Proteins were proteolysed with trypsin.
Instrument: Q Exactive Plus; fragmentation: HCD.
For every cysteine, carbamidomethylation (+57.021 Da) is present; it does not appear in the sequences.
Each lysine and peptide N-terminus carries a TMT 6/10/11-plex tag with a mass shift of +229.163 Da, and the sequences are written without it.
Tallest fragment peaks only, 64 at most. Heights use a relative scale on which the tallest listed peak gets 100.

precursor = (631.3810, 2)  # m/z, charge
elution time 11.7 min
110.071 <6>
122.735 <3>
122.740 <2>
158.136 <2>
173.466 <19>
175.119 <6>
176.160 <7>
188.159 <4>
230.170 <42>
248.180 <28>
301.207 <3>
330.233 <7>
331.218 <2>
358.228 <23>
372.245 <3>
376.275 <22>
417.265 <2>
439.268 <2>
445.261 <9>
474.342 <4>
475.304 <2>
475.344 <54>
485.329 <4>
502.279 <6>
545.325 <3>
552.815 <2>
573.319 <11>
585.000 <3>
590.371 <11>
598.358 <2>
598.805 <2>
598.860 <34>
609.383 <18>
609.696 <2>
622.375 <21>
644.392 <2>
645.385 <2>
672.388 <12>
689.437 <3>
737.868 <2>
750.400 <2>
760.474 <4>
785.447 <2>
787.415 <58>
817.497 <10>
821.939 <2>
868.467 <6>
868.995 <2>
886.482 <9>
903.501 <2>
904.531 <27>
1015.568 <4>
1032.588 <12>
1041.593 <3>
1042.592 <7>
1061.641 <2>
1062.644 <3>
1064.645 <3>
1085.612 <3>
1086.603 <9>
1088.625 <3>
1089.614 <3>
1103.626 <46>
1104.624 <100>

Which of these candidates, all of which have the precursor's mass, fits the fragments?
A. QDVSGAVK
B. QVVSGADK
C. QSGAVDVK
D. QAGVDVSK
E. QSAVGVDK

The answer is C, QSGAVDVK.

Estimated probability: 99%
What each peak is: whole tag 230.170; a(1) 330.233; b(1) 358.228; y(1) 376.275; a(2) 417.265; b(2) 445.261; y(2) 475.344; b(3) 502.279; a(4) 545.325; b(4) 573.319; y(3) 590.371; prec-H2O^2 622.375; a(5) 644.392; b(5) 672.388; y(4) 689.437; y(5) 760.474; b(6) 787.415; y(6) 817.497; b(7)-H2O 868.467; b(7) 886.482; y(7) 904.531